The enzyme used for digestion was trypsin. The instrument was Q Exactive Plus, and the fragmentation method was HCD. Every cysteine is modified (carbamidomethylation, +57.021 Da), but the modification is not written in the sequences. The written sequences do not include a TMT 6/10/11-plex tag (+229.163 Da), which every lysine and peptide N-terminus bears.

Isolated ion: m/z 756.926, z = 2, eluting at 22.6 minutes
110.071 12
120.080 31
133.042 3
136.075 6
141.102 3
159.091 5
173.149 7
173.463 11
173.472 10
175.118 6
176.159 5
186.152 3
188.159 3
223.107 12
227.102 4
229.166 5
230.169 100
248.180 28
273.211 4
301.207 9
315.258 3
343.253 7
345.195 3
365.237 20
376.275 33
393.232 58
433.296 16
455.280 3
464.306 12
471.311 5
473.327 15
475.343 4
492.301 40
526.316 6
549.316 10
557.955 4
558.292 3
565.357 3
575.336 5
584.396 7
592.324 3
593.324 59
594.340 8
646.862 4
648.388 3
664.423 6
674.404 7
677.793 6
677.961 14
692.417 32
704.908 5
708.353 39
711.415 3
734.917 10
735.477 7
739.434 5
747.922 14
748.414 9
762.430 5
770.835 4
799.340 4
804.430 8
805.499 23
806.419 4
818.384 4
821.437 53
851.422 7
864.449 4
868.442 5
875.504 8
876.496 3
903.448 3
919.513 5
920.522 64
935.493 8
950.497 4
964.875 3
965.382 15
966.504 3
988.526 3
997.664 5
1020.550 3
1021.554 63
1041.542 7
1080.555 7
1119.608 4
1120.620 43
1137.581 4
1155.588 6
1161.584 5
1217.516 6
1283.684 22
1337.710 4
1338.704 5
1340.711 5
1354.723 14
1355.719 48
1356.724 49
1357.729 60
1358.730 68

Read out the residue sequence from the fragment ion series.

Taking the precursor at m/z 756.926 with its charge of 2+, we get a neutral mass of 1511.837 Da.

We read the y series from the C-terminus, starting from water plus a proton (19.018):
y1 376.275: +357.257 = K(+229.16)
y2 433.296: +57.021 = G
y3 593.324: +160.028 = C(+57.02)
y4 708.353: +115.029 = D
y5 821.437: +113.084 = L/I
y7 1021.554: +200.117 = maybe L/I + S, or T + V; order not shown
y8 1120.620: +99.066 = V
From: last y ion; to: whole peptide (MH+); difference: 392.22 = Y with the terminal +229.16

Start at 1.007 (a proton) and follow the b series from the N-terminus:
b1 393.232: +392.225 = Y with the terminal +229.16
b2 492.301: +99.069 = V
b4 692.417: +200.116 = maybe L/I + S, or T + V; order not shown
b5 805.499: +113.082 = L/I
b6 920.522: +115.023 = D
b7 1080.555: +160.033 = C(+57.02)
b8 1137.581: +57.026 = G
The last b ion falls 357.25 short of MH+ minus water, which corresponds to K(+229.16)

These steps get as far as YV<200.116>LDCGK, leaving the gaps open. Any L could be I.

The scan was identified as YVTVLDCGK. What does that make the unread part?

The gap of 200.116 is TV, calculated 200.116.
Calculated mass 1511.842 Da; observed 1511.837 Da.

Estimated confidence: high
Fragment annotation: 133.04 is imm(C(cam)), 136.08 is imm(Y), 230.17 is intact tag, 365.24 is a1, 376.28 is y1, 393.23 is b1, 433.30 is y2, 464.31 is a2, 492.30 is b2, 565.36 is a3, 575.34 is b3-H2O, 593.32 is y3, 664.42 is a4, 674.40 is b4-H2O, 692.42 is b4, 708.35 is y4, 747.92 is parent-H2O(2+), 748.41 is parent-NH3(2+), 805.50 is b5, 821.44 is y5, 920.52 is b6, 1021.55 is y7, 1080.56 is b7, 1120.62 is y8, 1137.58 is b8